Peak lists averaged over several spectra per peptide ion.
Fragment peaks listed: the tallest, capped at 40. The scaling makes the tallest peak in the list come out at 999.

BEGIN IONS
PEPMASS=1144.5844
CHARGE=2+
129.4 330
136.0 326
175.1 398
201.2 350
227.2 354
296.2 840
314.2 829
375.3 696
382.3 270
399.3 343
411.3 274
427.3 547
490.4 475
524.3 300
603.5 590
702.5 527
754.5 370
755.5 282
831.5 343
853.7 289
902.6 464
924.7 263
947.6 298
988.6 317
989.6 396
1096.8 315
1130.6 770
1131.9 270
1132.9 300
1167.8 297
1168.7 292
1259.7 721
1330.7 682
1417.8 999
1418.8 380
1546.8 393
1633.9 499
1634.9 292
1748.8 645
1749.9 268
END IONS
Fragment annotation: 175.1: y1, 201.2: b2, 296.2: b3-H2O, 314.2: b3, 375.3: y3, 427.3: b4, 490.4: y4, 603.5: y5, 702.5: y6, 831.5: y7, 853.7: b8-H2O, 902.6: y8, 1130.6: y10, 1259.7: y11, 1330.7: y12, 1417.8: y13, 1418.8: y13 isotope, 1546.8: y14, 1633.9: y15, 1634.9: y15 isotope, 1748.8: y16, 1749.9: y16 isotope
Match: ISLLLDSESAENNAEVLDSIR
ID confidence: near certain, 99%
PTMs: none; Formula: C96H162N26O38; Calculated monoisotopic mass: 2287.1543 Da; Explained intensity: 68%; Bonds covered: 17 of 20

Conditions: Derived from Zea mays. Frag. method: HCD. Low-resolution MS/MS; allow 0.5 m/z on fragment masses.